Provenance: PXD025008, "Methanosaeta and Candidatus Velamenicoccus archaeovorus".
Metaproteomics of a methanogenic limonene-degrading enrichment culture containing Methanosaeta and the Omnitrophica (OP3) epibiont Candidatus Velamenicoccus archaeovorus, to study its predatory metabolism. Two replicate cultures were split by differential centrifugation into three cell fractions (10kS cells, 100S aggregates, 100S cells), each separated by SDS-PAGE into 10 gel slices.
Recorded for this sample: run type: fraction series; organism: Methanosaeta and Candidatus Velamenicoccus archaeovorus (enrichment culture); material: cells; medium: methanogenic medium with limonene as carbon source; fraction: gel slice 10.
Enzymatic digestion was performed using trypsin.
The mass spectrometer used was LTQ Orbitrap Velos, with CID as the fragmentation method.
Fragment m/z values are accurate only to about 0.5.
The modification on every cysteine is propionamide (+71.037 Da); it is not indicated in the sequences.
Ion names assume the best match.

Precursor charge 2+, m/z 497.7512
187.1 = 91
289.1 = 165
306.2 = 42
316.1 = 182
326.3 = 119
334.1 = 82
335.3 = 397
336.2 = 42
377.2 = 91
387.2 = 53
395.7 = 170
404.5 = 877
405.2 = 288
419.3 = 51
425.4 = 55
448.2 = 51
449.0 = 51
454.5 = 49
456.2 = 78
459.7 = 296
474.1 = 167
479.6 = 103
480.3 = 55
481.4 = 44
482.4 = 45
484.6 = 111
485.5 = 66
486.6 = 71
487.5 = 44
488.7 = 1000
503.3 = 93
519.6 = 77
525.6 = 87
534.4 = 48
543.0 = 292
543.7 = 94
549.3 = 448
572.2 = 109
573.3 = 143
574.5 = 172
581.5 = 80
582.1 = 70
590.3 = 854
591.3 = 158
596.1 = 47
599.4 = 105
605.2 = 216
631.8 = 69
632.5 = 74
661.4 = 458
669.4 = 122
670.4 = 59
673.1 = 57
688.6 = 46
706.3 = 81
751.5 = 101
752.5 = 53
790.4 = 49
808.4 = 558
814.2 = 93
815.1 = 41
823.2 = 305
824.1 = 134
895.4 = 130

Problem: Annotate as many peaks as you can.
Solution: 289.1 y_3 +GGR; 503.3 y_5 +VD; 590.3 y_6 +S; 661.4 y_7 +A; 808.4 y_8 +F; 895.4 y_9 +S; 448.2 y_9++; 187.1 b_2 +VS; 334.1 b_3 +F; 405.2 b_4 +A; 706.3 b_7 +SVD; 790.4 y_8-H2O; 316.1 b_3-H2O; 306.2 a_3; 377.2 a_4; 573.3 b_6-H2O or y_6-NH3; 488.7 precursor-H2O++

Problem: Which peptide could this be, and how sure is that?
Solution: VSFASVDGGR
Confidence: very strong, 99%
Alternatives: none found

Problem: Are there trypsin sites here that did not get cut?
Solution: None.

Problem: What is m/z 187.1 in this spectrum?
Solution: That peak, m/z 187.1, is b_2: the first 2 residues (VS), charge 1+.

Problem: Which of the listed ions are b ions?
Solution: b2, b3, b4 and b7.